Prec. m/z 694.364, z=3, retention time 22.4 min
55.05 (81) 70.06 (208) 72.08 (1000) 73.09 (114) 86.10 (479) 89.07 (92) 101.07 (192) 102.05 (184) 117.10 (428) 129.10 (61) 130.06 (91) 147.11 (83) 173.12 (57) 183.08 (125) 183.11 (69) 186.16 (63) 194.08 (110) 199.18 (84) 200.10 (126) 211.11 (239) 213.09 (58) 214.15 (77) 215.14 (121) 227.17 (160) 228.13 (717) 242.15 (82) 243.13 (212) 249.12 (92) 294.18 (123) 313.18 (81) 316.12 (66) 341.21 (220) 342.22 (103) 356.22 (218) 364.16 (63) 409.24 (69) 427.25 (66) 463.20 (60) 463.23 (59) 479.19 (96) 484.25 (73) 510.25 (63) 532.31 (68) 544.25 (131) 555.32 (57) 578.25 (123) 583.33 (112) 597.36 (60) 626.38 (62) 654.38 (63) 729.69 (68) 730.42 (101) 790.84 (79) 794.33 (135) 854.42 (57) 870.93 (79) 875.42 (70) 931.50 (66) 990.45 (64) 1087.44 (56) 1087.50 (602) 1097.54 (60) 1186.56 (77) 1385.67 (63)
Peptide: VQLLEIAQVPDEHVSEFK 99%
Calculated monoisotopic mass: 2080.0841 Da; Intensity explained: 70%; Bond coverage: 11 of 17; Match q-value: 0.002
Fragment annotation: 147.11: y1, 294.18: y2, 510.25: y4, 875.42: y7, 990.45: y8, 1087.50: y9, 544.25: y9++, 1186.56: y10, 1385.67: y12, 870.93: y15++, 228.13: b2, 341.21: b3, 583.33: b5, 129.10: y1-H2O, 211.11: b2-NH3, 199.18: int LL-CO, 200.10: int AQ, 213.09: int PD, 214.15: int QL-CO, 215.14: int LE-CO, 227.17: int LL, 242.15: int QL, 243.13: int LE, 313.18: int IAQ, 356.22: int LLE, 427.25: int LEIA, 479.19: int PDEH, 578.25: int PDEHV, 70.06: imm(P), 72.08: imm(V), 86.10: imm(L/I), 101.07: imm(Q), 102.05: imm(E)

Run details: The sample was digested using trypsin. Source instrument: 6540 Q-TOF LC/MS.